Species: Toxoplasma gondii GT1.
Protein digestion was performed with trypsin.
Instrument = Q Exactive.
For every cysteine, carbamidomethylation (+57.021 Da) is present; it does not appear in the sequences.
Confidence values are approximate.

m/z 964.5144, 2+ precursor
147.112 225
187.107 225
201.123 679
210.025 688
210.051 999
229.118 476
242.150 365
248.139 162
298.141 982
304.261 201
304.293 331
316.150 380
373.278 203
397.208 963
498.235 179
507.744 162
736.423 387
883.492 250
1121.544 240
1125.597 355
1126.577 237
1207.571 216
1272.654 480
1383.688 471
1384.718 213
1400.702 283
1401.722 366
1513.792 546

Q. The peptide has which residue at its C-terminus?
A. K, lysine.

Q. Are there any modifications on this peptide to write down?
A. No modifications to list.

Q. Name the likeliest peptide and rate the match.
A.
* DISVLQFNQFFTDILK	confident

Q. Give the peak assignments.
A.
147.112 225 y1
187.107 225 SV internal
201.123 679 a2
210.025 688 unassigned
210.051 999 unassigned
229.118 476 b2
242.150 365 LQ internal
248.139 162 unassigned
298.141 982 b3-H2O
304.261 201 unassigned
304.293 331 unassigned
316.150 380 b3
373.278 203 y3
397.208 963 b4-H2O
498.235 179 unassigned
507.744 162 unassigned
736.423 387 y6
883.492 250 y7
1121.544 240 unassigned
1125.597 355 y9
1126.577 237 unassigned
1207.571 216 unassigned
1272.654 480 y10
1383.688 471 y11-NH3
1384.718 213 unassigned
1400.702 283 y11
1401.722 366 unassigned
1513.792 546 y12

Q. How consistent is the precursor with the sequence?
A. Expected m/z 964.5118; deviation +2.7 ppm.

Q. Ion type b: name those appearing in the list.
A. b2 and b3.

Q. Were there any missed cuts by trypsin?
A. No missed cleavages.

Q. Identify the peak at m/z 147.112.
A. The ion y1 accounts for m/z 147.112: the last residue (K), charge 1+.